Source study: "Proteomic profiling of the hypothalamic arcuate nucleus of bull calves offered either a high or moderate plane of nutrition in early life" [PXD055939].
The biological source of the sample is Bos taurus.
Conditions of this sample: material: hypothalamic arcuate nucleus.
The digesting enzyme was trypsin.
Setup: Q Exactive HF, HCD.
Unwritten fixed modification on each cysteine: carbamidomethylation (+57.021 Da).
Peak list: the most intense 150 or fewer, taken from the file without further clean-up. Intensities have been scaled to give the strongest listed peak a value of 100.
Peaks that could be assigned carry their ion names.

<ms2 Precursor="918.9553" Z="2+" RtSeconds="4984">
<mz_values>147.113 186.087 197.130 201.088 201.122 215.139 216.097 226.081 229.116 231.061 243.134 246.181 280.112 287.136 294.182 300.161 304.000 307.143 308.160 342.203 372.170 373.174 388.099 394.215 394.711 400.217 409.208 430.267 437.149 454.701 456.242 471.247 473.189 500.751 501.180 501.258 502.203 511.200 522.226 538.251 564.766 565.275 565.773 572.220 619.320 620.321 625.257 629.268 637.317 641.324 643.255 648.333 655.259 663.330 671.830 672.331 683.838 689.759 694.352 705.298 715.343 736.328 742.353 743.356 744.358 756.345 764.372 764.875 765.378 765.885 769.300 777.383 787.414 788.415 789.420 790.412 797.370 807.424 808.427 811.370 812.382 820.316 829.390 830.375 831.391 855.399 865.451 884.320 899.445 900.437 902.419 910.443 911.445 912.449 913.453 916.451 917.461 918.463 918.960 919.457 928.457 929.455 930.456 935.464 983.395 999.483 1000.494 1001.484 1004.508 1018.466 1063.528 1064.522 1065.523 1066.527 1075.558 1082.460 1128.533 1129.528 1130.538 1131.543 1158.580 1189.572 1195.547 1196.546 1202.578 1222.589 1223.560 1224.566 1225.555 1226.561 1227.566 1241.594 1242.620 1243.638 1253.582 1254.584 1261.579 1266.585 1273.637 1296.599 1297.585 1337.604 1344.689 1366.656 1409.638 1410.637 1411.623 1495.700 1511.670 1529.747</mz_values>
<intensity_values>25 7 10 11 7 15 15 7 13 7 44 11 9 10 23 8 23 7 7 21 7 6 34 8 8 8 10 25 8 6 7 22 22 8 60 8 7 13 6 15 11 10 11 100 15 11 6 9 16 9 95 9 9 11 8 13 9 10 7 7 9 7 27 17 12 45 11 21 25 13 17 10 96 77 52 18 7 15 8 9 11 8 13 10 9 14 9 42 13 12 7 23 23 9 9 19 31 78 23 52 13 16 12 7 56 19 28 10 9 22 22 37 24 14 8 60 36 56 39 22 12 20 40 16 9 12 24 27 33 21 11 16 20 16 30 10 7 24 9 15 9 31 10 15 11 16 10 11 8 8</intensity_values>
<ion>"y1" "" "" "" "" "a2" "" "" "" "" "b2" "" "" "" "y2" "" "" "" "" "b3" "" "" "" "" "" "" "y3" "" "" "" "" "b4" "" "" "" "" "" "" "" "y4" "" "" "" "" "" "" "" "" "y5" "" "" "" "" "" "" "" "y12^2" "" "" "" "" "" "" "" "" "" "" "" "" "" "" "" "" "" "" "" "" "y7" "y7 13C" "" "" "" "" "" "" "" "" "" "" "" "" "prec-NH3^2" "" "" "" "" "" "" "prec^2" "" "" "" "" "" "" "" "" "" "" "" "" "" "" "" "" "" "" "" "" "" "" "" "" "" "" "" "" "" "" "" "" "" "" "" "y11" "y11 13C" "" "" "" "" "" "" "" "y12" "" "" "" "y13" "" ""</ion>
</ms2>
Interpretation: LEVELGNM[+15.9949]QGLVEDFK
Confidence: 99%
Modifications: oxidation on M8
Molecular formula: C80H129N19O28S
Monoisotopic mass: 1835.8975 Da
Precursor mass error: -0.8 ppm
Bonds covered: 10 of 15
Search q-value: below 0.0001
Neutral mass: 1835.896 Da
Residues whose order the peaks leave open: L1-E2, G6-Q9, G10-L11
Probably co-isolated: AYHEQLSVAEITNACFEPANQMVK (3+, m/z 917.44): 246.181 y2, 619.320 y5, 629.268 b5, 742.353 b6, 787.414 y7, 916.451 y8, 928.457 b8, 999.483 b9, 1063.528 y9, 1128.533 b10, 1223.560 y10